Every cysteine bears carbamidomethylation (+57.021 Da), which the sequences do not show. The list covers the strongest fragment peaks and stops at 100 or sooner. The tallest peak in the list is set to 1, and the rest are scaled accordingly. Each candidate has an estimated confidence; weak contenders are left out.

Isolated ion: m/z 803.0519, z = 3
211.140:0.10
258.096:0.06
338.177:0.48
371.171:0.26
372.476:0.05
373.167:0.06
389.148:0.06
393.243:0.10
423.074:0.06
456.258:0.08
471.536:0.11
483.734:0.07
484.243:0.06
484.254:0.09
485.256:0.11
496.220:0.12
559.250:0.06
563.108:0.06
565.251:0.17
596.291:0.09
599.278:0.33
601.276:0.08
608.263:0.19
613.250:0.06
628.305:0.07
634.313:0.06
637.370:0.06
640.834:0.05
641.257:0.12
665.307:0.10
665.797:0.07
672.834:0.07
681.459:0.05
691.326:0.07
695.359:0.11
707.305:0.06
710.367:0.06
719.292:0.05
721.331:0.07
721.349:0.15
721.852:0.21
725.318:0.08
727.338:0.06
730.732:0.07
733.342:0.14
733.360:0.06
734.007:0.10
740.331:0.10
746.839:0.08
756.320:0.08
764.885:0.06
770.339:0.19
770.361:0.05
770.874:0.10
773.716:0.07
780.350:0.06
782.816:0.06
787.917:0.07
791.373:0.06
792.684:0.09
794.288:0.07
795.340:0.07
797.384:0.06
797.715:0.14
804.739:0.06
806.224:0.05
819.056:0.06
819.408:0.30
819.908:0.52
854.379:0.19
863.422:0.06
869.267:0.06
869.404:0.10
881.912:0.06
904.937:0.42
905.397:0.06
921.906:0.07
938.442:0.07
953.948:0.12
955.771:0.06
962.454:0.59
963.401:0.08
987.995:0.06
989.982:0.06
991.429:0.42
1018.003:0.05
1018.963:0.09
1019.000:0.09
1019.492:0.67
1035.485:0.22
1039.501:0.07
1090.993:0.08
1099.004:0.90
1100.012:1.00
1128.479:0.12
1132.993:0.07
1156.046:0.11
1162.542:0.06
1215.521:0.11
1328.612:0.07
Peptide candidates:
1) PLCIDGNPVLLSHHNVMGDYR | confident, 99%
Monoisotopic mass: 2406.1573 Da; Error: -9.7 ppm; Matched intensity: 51%; Bonds covered: 15 of 20; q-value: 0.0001; Specificity: one end was not made by the enzyme
Ions assigned:
211.14: b2
338.18: y2
371.17: b3
389.15: internal CID
456.26: a4
484.25: b4
496.22: y8++
599.28: b5
608.26: y10++
641.26: y5
721.35: y12++
721.85: y12++ isotope
740.33: y6
770.34: b7
770.87: y13++
797.38: precursor-NH3+++
797.72: precursor-NH3+++ isotope
819.41: y14++
819.91: y14++ isotope
854.38: y7
904.94: y16++
953.95: y17-NH3++
962.45: y17++
991.43: y8
1019.00: y18++
1035.49: b19++
1099.00: y19++
1128.48: y9
1215.52: y10
1328.61: y11

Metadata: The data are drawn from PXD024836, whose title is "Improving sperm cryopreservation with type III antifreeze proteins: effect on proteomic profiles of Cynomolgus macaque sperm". The protease here was trypsin. The instrument used was timsTOF Pro.